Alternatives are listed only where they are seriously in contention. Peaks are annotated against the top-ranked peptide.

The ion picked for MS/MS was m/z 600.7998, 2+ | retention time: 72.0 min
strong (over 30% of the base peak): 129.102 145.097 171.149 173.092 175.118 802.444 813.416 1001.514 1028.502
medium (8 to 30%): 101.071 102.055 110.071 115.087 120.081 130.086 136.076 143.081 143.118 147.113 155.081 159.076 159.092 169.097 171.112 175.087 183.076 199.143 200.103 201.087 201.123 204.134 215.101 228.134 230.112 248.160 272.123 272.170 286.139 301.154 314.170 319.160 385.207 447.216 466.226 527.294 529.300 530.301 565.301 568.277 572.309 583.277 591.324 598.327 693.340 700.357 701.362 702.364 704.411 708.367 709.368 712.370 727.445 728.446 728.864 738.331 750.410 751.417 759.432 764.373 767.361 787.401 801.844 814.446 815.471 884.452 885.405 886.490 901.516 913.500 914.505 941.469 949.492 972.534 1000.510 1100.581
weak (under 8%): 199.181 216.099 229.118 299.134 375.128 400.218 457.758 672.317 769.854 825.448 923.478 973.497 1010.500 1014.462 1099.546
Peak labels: 147.11 y1, 204.13 y2, 319.16 y3, 466.23 y4, 565.30 y5, 712.37 y6, 813.42 y7, 884.45 y8, 941.47 y9, 1028.50 y10, 1099.55 y11, 173.09 b2, 129.10 y1-H2O, 130.09 y1-NH3, 301.15 y3-H2O, 1010.50 y10-H2O, 155.08 b2-H2O, 299.13 b4-H2O, 145.10 a2, 216.10 internal ASG, 230.11 internal GAT, 120.08 Imm-F
Interpretation: TASGATFVFDGK
How sure: 0.99
PTMs: none
Formula: C54H81N13O18
Monoisotopic mass: 1199.5823 Da
Cleavages seen: 11 of 11
Order not shown by the fragments: none

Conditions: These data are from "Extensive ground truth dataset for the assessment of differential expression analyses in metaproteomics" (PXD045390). The enzyme used for digestion was trypsin. For these measurements the instrument was Orbitrap Exploris 480 and fragmentation was done by HCD.